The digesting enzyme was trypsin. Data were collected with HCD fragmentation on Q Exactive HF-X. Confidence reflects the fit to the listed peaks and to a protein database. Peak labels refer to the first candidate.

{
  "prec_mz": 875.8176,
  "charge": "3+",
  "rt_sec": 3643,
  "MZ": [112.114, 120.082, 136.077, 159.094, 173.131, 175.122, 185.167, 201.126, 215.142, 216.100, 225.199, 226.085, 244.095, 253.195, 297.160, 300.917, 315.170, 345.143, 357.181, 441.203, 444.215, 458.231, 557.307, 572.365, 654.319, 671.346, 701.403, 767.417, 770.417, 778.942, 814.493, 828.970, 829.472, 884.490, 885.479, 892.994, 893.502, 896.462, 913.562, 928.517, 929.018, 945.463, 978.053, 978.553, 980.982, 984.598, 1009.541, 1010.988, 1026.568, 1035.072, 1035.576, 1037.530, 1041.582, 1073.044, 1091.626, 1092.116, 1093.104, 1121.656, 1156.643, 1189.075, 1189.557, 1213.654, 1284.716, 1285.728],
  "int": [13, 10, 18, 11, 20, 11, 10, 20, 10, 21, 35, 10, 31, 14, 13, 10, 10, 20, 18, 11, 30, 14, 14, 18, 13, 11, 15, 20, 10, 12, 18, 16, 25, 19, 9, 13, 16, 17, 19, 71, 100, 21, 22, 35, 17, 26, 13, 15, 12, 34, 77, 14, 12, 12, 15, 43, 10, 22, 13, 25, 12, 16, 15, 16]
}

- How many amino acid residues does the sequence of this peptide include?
  Number of residues: 24.

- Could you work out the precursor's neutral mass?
  It comes to 2624.431 Da, via (m/z − 1.00728) × 3.

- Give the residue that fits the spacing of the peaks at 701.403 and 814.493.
  Gap 113.090: leucine or isoleucine (L/I), residue mass 113.084.

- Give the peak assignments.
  {"929.02": "y17(2+) 13C", "1035.58": "y19(2+) 13C", "928.52": "y17(2+)", "978.55": "y18(2+) 13C", "1035.07": "y19(2+)", "444.22": "b4", "984.60": "y9", "829.47": "y15(2+) 13C", "1121.66": "y10", "978.05": "y18(2+)", "173.13": "a2", "345.14": "int TNE", "201.13": "b2", "884.49": "y16-NH3(2+)", "913.56": "y8", "814.49": "y7", "357.18": "int NEL", "572.37": "y5", "136.08": "imm(Y)", "1285.73": "y11 13C", "828.97": "y15(2+)", "893.50": "y16(2+) 13C", "1284.72": "y11", "701.40": "y6", "1091.63": "y20(2+)", "458.23": "int TNEL", "654.32": "b6-NH3", "297.16": "b3-H2O", "892.99": "y16(2+)", "1026.57": "y19-NH3(2+)", "175.12": "y1", "671.35": "b6", "770.42": "b7", "315.17": "b3"}

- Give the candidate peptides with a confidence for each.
  #1 VTNELNVAQTGTLYHAVLEGVLQR, 99%